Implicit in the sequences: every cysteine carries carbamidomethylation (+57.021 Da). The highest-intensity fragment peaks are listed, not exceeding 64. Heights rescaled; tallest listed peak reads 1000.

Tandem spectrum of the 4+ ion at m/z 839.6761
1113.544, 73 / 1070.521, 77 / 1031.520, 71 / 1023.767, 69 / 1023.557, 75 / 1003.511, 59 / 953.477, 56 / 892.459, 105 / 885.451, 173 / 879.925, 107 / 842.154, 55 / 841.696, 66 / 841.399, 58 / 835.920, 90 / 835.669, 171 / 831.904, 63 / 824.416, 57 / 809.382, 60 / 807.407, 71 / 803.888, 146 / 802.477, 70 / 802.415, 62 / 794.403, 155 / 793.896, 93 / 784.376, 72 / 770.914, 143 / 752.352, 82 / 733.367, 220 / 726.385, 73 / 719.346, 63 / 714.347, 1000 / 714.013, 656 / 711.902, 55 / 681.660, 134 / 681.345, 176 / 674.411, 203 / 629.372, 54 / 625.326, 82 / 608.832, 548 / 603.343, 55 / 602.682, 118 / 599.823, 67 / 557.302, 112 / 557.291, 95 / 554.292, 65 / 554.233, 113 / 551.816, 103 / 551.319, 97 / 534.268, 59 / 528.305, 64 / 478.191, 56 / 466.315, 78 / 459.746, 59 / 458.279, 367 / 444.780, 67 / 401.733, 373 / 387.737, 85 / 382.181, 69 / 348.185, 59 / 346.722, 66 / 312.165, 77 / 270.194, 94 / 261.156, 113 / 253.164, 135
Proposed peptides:
- IRPVAHQIWDPHFGDALSRIYSDFWSNK: 99%
Mods: none | Explained intensity: 65% | Backbone bonds with an ion: 15 of 27 | From protein: photosystem I (psaB, D9IXI4) | Measured neutral mass: 3354.675 Da | Stretches of unproven order: I1-R2, P3-V4, A5-H6, G14-D15, A16-D23, N27-K28
Annotated peaks: y2+ at 261.156 | y3+ at 348.185 | y4+ at 534.268 | y5+ at 681.345 | y13++ at 793.896 | y15++ at 879.925 | y16++ at 953.477 | y17+++ at 681.660 | y18++ at 1070.521 | y18+++ at 714.013 | y19+++ at 752.352 | b2+ at 270.194 | b4+ at 466.315 | b6+ at 674.411 | b7+ at 802.477 | b7++ at 401.733 | b8++ at 458.279 | b9++ at 551.319 | b10++ at 608.832 | b15++ at 885.451 | b23+++ at 892.459 | b25+++ at 1003.511 | b2-NH3+ at 253.164 | b10-H2O++ at 599.823 | int. PHFGD at 554.233 | b9++ M+1 at 551.816 | y18+++ M+1 at 714.347 | y13++ M+1 at 794.403

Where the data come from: The biological source of the sample is Chromera velia. Sample details: extract: in-gel tryptic digest. The digestion used trypsin. Spectra from timsTOF SCP.